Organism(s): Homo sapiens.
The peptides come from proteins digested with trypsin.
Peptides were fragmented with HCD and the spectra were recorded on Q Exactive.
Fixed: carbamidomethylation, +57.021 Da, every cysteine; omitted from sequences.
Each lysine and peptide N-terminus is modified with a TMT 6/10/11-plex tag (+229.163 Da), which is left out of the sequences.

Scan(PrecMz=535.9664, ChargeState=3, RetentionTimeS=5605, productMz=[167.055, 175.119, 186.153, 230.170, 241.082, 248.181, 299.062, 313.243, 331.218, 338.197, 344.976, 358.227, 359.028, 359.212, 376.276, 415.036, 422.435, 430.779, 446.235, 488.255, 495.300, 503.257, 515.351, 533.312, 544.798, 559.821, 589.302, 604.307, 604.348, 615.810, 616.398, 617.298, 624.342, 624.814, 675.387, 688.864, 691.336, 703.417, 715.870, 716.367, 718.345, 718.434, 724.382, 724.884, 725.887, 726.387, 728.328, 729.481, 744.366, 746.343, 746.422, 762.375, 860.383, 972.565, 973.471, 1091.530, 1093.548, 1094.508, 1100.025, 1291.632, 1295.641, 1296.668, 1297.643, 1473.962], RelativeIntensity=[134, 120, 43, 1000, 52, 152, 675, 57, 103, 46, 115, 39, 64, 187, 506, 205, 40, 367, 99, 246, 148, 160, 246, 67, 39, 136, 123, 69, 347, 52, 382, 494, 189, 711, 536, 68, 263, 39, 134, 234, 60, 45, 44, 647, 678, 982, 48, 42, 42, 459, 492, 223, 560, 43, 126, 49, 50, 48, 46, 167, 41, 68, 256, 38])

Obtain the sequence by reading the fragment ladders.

Neutral precursor mass: 1604.877 Da, from m/z 535.9664 at charge 3+.

b ladder from the N-terminus, baseline proton = 1.007:
b1 359.212: +358.205 = E with the terminal +229.16
b2 488.255: +129.043 = E
b3 617.298: +129.043 = E
b4 746.343: +129.045 = E
b5 860.383: +114.040 = N
b6 973.471: +113.088 = L/I
Between the last b ion and the whole peptide (MH+ - H2O): 614.40 = a gap, not read here

These steps get as far as EEEENL[614.40 Da], leaving the gaps open. I and L are not distinguished.

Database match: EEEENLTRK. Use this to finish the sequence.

614.40: TRK[TMT6plex], 614.407 by calculation
Whole peptide: calculated 1604.878 Da, measured 1604.877.

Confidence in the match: 99%
Interpreted peaks:
230.170,whole tag
860.383,b5
376.276,y1
617.298,b3
746.343,b4
616.398,y3-17
430.779,y5^2
488.255,b2
515.351,y2-17
624.342,y8^2
359.212,b1
495.300,y6^2
559.821,y7^2
973.471,b6
589.302,a3
331.218,a1
718.345,a4
615.810,b8^2
728.328,b4-18
972.565,y6-17
729.481,y4-17